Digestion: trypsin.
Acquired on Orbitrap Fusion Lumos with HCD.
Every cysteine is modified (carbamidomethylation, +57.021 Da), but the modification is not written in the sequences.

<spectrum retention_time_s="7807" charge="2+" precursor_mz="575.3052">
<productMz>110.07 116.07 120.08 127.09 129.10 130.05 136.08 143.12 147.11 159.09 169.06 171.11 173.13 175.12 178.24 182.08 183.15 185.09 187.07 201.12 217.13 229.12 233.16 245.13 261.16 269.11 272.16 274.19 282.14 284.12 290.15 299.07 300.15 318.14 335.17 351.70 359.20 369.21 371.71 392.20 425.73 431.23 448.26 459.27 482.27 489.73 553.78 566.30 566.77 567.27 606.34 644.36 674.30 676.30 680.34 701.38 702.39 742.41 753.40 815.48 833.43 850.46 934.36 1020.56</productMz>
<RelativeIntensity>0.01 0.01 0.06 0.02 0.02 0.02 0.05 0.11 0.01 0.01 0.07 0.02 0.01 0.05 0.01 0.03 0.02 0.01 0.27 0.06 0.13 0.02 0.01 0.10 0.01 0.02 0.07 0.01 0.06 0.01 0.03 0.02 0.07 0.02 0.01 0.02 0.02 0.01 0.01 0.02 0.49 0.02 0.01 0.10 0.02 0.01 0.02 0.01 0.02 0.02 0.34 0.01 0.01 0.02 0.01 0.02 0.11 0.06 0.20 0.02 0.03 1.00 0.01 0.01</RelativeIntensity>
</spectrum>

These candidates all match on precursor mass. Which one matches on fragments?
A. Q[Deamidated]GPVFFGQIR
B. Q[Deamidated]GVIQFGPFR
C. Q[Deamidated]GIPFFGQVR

Option: C; peptide: Q[Deamidated]GIPFFGQVR. Matches (b and y ions) = 5 for A, 4 for B and 11 for C.

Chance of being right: 99%
Fragment annotation:
120.08 F immonium
143.12 GI-CO internal
169.06 b2-H2O
171.11 GI internal
175.12 y1
187.07 b2
217.13 PF-CO internal
245.13 PF internal
272.16 a3
274.19 y2
282.14 b3-H2O
300.15 b3
392.20 PFF internal
425.73 y7++
459.27 y4
482.27 y8++
566.30 precursor-H2O++
606.34 y5
753.40 y6
833.43 y7-NH3
850.46 y7
1020.56 y9